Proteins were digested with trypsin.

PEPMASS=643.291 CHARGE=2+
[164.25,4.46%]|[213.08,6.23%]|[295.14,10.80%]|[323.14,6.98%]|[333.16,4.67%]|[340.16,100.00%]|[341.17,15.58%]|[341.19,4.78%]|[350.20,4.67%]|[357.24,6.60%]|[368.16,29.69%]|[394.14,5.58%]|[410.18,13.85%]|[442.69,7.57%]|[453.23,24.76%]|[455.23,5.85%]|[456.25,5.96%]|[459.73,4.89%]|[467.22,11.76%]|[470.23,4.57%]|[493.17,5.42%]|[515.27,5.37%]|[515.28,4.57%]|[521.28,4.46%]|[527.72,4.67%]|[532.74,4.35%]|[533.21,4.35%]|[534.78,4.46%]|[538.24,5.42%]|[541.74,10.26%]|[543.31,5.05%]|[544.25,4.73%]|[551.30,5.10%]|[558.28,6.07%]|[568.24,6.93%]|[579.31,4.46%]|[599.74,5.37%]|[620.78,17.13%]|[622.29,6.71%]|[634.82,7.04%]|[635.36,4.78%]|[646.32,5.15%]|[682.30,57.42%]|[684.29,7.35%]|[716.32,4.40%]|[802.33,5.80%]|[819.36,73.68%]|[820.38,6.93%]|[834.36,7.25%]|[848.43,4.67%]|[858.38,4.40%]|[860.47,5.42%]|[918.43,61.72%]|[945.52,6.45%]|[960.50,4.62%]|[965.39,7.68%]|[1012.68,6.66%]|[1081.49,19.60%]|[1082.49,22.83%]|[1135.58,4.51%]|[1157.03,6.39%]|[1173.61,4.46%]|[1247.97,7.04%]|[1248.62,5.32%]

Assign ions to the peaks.
453.23 is y(3); 568.24 is y(4); 682.30 is y(5); 819.36 is y(6); 410.18 is y(6) 2+; 918.43 is y(7); 1081.49 is y(8); 368.16 is b(2); 467.22 is b(3); 802.33 is y(6)-NH3; 532.74 is y(8)-NH3 2+; 340.16 is a(2); 1082.49 is y(8) M+1

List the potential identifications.
[+57.0215]-FYVHNDMFR [fairly confident, 90%]

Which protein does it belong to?
Ras GTPase-activating protein-binding protein 2 (G3BP2, Q9UN86), residues 124 to 132.

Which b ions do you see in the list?
b2 and b3.

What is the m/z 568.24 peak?
The signal at m/z 568.24 is annotated y(4): the last 4 residues (DMFR), charge 1+.